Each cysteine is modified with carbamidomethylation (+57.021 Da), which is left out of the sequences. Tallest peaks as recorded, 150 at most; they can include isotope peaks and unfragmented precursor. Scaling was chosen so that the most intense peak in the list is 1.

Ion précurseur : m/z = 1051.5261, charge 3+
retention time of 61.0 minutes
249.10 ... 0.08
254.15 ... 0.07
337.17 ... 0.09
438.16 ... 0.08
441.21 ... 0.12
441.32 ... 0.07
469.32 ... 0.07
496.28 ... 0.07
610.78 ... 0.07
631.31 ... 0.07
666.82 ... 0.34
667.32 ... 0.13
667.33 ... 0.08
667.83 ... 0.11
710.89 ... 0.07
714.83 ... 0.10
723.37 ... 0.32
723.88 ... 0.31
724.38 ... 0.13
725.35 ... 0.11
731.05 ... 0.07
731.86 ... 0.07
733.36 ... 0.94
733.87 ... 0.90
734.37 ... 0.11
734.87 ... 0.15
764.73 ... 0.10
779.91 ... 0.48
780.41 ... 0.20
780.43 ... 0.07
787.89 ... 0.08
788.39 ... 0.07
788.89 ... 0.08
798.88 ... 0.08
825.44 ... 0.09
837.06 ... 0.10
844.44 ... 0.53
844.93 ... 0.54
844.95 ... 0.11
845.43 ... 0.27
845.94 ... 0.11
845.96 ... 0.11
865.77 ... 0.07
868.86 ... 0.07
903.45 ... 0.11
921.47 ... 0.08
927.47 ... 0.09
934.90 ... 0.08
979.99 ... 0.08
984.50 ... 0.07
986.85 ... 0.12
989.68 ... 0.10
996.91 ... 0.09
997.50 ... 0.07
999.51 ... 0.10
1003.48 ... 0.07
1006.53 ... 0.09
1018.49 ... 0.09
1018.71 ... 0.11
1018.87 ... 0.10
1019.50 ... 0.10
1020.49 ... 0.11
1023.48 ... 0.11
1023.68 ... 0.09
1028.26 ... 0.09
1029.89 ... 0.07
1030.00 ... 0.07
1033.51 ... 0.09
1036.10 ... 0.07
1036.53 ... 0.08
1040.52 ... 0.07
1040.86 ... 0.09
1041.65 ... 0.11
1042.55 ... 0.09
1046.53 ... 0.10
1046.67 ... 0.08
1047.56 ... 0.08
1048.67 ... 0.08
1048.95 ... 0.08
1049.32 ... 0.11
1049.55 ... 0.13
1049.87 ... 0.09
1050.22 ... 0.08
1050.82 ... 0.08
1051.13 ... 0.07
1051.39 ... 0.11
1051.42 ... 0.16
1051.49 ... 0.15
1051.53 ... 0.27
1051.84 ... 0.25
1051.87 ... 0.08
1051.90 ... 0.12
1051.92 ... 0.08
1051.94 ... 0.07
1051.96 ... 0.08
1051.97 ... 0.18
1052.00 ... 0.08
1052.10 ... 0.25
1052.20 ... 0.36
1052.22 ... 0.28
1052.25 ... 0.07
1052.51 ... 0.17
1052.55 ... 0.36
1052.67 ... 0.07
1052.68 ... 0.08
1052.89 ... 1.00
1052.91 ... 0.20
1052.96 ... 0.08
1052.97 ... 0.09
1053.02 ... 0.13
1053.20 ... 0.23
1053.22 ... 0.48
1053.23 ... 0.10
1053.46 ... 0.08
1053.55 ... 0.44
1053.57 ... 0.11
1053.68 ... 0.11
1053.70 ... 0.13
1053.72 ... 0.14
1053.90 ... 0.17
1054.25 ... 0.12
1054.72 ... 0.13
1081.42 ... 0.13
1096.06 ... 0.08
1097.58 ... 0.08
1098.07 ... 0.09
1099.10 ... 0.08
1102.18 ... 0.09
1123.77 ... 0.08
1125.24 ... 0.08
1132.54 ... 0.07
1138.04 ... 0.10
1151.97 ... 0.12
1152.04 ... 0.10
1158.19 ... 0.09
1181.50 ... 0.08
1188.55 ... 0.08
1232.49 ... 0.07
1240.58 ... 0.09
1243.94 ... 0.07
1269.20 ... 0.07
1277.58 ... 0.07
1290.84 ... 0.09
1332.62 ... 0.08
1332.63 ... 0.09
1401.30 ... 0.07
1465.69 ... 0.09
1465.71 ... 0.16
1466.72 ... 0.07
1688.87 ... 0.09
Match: IIEIDEDNRYAIIEPGVTNGELWAYMK (high, 90%)
Modifications: none
Formula: C142H218N34O45S
Theoretical neutral mass: 3151.5536 Da
Protein: FAD-binding PCMH-type domain-containing protein (NEF87_004856, A0ABY6I174)
Protein's organism: Candidatus Lokiarchaeum
Precursor neutral mass: 3151.556 Da
Order taken from the database: I1-Y10, P15-G16, V17-N19, G20-A24, Y25-K27
Peak identities: 254.15 int(PGV); 441.21 y3; 631.31 b10^2; 666.82 b11^2; 667.32 b11^2+i; 723.37 b12^2; 733.36 y13^2; 733.87 y13^2+i; 734.37 y13^2+2i; 734.87 y13^2+3i; 779.91 b13^2; 780.41 b13^2+i; 844.44 b14^2; 921.47 b16^2; 997.50 y8; 1019.50 y18-NH3^2; 1051.53 parent^3; 1051.87 parent^3+i; 1332.63 b11; 1465.71 y13; 1466.72 y13+i

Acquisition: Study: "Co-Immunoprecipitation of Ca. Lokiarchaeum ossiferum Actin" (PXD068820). The biological source of the sample is Candidatus Lokiarchaeum ossiferum. Conditions of this sample: material: formaldehyde-crosslinked cell lysate; treatment: IgG beads (control); extract: immunoprecipitation, on-bead digest. The proteins were cleaved with trypsin. These spectra were measured on timsTOF HT.